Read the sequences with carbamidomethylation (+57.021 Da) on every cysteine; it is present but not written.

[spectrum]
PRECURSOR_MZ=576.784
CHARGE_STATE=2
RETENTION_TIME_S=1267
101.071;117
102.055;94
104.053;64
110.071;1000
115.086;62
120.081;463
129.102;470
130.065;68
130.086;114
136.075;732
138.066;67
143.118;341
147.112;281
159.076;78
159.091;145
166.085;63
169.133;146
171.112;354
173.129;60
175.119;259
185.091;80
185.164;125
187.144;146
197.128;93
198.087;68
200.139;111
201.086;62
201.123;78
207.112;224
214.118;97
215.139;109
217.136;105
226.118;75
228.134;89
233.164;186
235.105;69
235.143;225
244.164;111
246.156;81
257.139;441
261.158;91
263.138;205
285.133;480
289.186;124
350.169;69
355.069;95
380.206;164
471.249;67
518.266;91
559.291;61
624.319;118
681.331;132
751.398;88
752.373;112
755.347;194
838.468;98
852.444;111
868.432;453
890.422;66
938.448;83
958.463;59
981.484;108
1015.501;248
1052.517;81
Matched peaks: 175.119: y1, 755.347: y6, 868.432: y7, 1015.501: y8, 285.133: b2, 380.206: b3-H2O, 257.139: a2, 159.076: int SA, 233.164: int FL-CO, 261.158: int FL, 101.071: Q immonium, 104.053: M immonium, 110.071: H immonium, 120.081: F immonium, 136.075: Y immonium
Best match: HFLMSAQYR
ID confidence: 99%
Close rivals: -
Modified residues: none
Chemical formula: C52H77N15O13S
Calculated monoisotopic mass: 1151.5546 Da
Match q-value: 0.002
Stretches of unproven order: M4-Y8

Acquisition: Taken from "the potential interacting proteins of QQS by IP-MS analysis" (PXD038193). The sample under study is from Arabidopsis thaliana. Experimental condition: material: anthers; time: flower stage 12-15; genotype: wild type; extract: anti-FLAG immunoprecipitation. Protease used: trypsin. The instrument in this experiment was LTQ; ions were fragmented by HCD.